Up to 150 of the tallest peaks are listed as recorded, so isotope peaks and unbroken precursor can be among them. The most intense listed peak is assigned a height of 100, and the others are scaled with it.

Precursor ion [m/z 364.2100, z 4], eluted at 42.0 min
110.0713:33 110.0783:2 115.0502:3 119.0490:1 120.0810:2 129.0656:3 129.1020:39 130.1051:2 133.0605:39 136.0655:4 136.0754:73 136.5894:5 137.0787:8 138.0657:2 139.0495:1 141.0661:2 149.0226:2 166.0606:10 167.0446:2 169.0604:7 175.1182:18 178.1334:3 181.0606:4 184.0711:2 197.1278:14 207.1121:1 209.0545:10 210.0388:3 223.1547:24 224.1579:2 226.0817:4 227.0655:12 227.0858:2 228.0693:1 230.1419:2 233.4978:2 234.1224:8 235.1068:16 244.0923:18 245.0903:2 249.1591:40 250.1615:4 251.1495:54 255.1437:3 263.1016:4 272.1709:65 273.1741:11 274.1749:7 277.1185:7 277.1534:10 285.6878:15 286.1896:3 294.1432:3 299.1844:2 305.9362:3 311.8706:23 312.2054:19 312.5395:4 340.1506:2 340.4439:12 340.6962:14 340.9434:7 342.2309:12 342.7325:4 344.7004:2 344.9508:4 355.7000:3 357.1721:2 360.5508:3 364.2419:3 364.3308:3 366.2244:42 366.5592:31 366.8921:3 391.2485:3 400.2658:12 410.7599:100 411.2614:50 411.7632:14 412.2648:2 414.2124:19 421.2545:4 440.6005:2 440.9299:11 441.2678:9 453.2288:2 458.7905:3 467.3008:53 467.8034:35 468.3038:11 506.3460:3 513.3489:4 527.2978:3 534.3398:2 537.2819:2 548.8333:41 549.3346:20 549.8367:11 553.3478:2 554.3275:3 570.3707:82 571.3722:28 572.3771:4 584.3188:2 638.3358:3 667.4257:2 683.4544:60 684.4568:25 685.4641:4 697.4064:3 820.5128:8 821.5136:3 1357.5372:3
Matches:
* DQLYLHIGLKPR picked at isotope +1 [90%]
Calculated mass: 1451.8249 Da; Share of listed intensity explained: 79%; Cleavages seen: 10 of 11; Measured neutral mass: 1452.811 Da (M+1 peak); Order not fixed by the main ion series: D1-Q2
Assignments: imm. H (110.07) | imm. Y (136.08) | y2++ (136.59) | imm. Y isotope (137.08) | y1+ (175.12) | int. LH-CO (223.15) | int. LH-CO isotope (224.16) | b2-H2O+ (226.08) | b2-NH3+ (227.07) | b2-H2O+ isotope (227.09) | b2-NH3+ isotope (228.07) | b2+ (244.09) | int. LY-CO (249.16) | int. LY-CO isotope (250.16) | int. LH (251.15) | y2-NH3+ (255.14) | y2+ (272.17) | y2+ isotope (273.17) | int. LY (277.15) | y5++ (285.69) | y5++ isotope (286.19) | y8+++ (311.87) | y8+++ isotope (312.21) | y8+++ 2nd isotope (312.54) | b3-NH3+ (340.15) | y6++ (342.23) | y6++ isotope (342.73) | b3+ (357.17) | y9+++ (366.22) | y9+++ isotope (366.56) | y9+++ 2nd isotope (366.89) | y3+ (400.27) | y7++ (410.76) | y7++ isotope (411.26) | y7++ 2nd isotope (411.76) | y7++ 3rd isotope (412.26) | int. YLH (414.21) | int. LHIG (421.25) | y8-NH3++ (458.79) | y8++ (467.30) | y8++ isotope (467.80) | y8++ 2nd isotope (468.30) | y4+ (513.35) | int. LYLH (527.30) | y9++ (548.83) | y9++ isotope (549.33) | y9++ 2nd isotope (549.84) | y5-NH3+ (553.35) | y5+ (570.37) | y5+ isotope (571.37) | y5+ 2nd isotope (572.38) | y6+ (683.45) | y6+ isotope (684.46) | y6+ 2nd isotope (685.46) | y7+ (820.51) | y7+ isotope (821.51)

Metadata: Sample source (organism): Homo sapiens. The peptides result from digestion with trypsin. Fragmentation type: HCD.